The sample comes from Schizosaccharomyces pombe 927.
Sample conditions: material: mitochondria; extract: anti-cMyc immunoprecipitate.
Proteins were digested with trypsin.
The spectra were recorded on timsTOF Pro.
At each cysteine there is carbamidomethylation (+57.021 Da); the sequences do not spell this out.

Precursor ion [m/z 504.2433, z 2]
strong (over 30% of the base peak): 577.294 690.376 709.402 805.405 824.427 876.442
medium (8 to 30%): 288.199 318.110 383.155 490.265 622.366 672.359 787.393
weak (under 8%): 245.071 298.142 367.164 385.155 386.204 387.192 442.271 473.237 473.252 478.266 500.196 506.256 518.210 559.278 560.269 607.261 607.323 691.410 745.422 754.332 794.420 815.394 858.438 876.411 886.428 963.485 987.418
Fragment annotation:
288.199  y2
490.265  y4
577.294  y5
690.376  y6
805.405  y7
876.442  y8
318.110  b3
386.204  y3-NH3
473.237  y4-NH3
559.278  y5-H2O
560.269  y5-NH3
672.359  y6-H2O
787.393  y7-H2O
858.438  y8-H2O
Match: MADLSSDLR - 0.99
Modified residues: none | Calculated mass: 1006.4753 Da | Intensity explained: 67% | Bond coverage: 6 of 8 | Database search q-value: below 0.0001